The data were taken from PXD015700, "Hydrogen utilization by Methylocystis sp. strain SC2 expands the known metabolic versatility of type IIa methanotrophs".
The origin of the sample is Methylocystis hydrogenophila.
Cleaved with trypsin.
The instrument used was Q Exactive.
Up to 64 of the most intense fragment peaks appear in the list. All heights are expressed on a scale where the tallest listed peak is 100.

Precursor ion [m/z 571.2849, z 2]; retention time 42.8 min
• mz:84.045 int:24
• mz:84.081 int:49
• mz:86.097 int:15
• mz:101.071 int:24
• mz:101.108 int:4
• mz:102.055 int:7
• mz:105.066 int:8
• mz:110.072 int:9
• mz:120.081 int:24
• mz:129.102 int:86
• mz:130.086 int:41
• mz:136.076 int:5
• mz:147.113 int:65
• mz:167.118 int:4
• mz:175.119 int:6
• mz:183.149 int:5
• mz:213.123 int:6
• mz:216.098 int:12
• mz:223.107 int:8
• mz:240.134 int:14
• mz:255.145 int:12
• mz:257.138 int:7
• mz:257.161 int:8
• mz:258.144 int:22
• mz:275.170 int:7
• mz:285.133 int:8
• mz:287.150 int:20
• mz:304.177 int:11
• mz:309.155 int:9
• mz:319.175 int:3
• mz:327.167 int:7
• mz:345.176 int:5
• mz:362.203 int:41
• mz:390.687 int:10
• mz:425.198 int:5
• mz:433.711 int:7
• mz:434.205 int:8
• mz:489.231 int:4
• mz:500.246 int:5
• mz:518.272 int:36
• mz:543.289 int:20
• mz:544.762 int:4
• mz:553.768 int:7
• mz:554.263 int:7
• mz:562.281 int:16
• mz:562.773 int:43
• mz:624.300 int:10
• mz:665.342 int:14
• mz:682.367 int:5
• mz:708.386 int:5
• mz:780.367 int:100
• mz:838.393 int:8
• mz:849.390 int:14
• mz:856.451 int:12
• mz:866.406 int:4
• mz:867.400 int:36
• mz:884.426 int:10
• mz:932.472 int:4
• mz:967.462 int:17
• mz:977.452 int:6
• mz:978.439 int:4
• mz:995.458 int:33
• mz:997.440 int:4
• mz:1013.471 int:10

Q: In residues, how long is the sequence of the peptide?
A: 9 residues long.

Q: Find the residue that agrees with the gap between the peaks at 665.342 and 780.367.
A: A difference of 115.025 is observed; it matches aspartate (D), residue mass 115.027.

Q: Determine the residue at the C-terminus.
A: Residue: lysine (K).

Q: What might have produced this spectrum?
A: FRVDFDSQK [confident, 99%]

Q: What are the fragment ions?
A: {"immonium Q-NH3": 84.045, "immonium K-NH3": 84.081, "immonium Q": 101.071, "immonium K": 101.108, "immonium F": 120.081, "y1-H2O": 129.102, "y1-NH3": 130.086, "y1": 147.113, "internal-SQ": 216.098, "y2-H2O": 257.161, "y2-NH3": 258.144, "y2": 275.170, "b2-NH3": 287.150, "b2": 304.177, "y3-NH3": 345.176, "y3": 362.203, "b6²⁺": 390.687, "b7-H2O²⁺": 425.198, "b7²⁺": 434.205, "b8-H2O²⁺": 489.231, "b4": 518.272, "parent-H2O²⁺": 562.281, "parent-NH3²⁺": 562.773, "y5": 624.300, "b5": 665.342, "b6": 780.367, "y7": 838.393, "b7-H2O": 849.390, "b7": 867.400, "a8": 967.462, "b8-H2O": 977.452, "b8-NH3": 978.439, "b8": 995.458}